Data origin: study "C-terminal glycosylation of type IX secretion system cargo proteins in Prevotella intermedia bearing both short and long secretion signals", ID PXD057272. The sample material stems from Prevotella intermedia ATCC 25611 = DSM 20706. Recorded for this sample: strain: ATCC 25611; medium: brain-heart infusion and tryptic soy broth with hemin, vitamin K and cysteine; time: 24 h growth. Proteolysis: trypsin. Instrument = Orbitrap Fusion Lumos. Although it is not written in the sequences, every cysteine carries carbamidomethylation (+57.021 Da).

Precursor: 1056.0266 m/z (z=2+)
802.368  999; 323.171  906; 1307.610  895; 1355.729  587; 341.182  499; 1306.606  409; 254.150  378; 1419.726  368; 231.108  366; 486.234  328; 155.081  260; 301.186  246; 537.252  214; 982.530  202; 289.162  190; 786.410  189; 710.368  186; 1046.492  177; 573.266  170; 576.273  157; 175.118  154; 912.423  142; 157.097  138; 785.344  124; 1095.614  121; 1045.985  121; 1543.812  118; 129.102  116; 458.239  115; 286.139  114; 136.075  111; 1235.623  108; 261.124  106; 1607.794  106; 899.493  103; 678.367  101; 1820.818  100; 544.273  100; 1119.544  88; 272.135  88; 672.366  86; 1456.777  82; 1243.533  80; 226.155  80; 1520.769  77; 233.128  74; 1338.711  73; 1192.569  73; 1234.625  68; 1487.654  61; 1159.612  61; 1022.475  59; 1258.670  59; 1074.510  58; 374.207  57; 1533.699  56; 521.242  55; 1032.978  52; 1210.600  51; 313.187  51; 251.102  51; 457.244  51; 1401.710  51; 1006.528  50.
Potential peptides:
1. [+26.0157]-AGVSYSTPYIM[+15.9949]INKQDGPK | 90%
Calculated monoisotopic mass: 2110.0405 Da; Precursor mass error: -0.9 ppm; Backbone bonds with an ion: 12 of 18; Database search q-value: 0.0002; Observed mass: 2110.039 Da; Residues whose order the peaks leave open: A1-G2, P8-Y9, I10-M11, Q15-D16, G17-K19
Ion assignments: 129.102 = y1-H2O+, 136.075 = immonium Y, 155.081 = b2+, 157.097 = internal-GV, 226.155 = a3+, 233.128 = internal-PY-CO, 251.102 = internal-SY, 254.150 = b3+, 261.124 = internal-PY, 286.139 = internal-STP, 301.186 = y3+, 313.187 = a4+, 323.171 = b4-H2O+, 341.182 = b4+, 374.207 = internal-PYI, 486.234 = b5-H2O+, 521.242 = internal-PYIM[+15.9949], 544.273 = y5+, 573.266 = b6-H2O+, 672.366 = y6+, 678.367 = y12-CH4SO++, 710.368 = y12++, 786.410 = y7+, 899.493 = y8+, 982.530 = y9-CH4SO+, 1095.614 = y10-CH4SO+, 1159.612 = y10+, 1258.670 = y11-CH4SO+, 1355.729 = y12-CH4SO+, 1401.710 = y12-H2O+, 1419.726 = y12+, 1456.777 = y13-CH4SO+, 1520.769 = y13+, 1543.812 = y14-CH4SO+, 1607.794 = y14+